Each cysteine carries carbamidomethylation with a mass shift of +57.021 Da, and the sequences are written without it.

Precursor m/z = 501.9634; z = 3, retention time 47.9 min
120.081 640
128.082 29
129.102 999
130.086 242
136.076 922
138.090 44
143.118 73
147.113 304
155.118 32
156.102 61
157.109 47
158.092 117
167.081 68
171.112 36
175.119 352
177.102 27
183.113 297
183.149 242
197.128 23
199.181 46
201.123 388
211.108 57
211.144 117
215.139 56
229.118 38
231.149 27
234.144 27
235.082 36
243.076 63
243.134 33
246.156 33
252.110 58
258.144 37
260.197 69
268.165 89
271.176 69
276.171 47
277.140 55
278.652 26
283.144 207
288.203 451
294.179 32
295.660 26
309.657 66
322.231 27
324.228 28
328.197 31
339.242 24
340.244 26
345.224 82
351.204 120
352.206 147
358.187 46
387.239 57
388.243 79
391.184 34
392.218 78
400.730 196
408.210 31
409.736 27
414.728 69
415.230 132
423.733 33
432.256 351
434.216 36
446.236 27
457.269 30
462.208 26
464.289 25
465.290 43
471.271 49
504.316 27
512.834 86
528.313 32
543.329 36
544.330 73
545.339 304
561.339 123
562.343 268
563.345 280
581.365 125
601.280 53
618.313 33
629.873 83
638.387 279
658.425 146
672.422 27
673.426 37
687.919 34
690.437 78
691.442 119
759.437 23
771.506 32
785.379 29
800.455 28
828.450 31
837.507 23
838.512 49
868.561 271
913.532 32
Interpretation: EVNHRPILISGLR
Probability correct: 99%
PTMs: none
Chemical formula: C66H114N22O18
Theoretical neutral mass: 1502.8681 Da
Intensity explained: 35%
Backbone bonds with an ion: 12 of 12
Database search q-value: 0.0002
Organism: Treponema denticola
Observed mass: 1502.868 Da
Order not fixed by the main ion series: none
Identified fragments: y1-H2O at 157.109 | y1-NH3 at 158.092 | y1 at 175.119 | a2 at 201.123 | b2-H2O at 211.108 | b2 at 229.118 | ISG internal at 258.144 | y2-NH3 at 271.176 | y2 at 288.203 | b5-H2O 2+ at 309.657 | PIL internal at 324.228 | y3-NH3 at 328.197 | y3 at 345.224 | b6-H2O 2+ at 358.187 | NHR internal at 408.210 | b7-H2O 2+ at 414.728 | y4-NH3 at 415.230 | b7 2+ at 423.733 | y4 at 432.256 | b4-H2O at 462.208 | b8-H2O 2+ at 471.271 | y9 2+ at 512.834 | y5-NH3 at 528.313 | y5 at 545.339 | y10 2+ at 581.365 | b5-H2O at 618.313 | y11-NH3 2+ at 629.873 | y11 2+ at 638.387 | y6 at 658.425 | y12 2+ at 687.919 | y7 at 771.506 | b7-H2O at 828.450 | y8 at 868.561

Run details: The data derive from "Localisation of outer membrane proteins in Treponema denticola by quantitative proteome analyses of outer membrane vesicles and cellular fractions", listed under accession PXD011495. The material is from Treponema denticola ATCC 35405. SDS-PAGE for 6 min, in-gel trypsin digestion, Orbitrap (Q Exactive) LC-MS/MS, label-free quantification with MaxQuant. Recorded for this sample: strain: ATCC 35405. Proteolytic enzyme: trypsin. MS used: Q Exactive.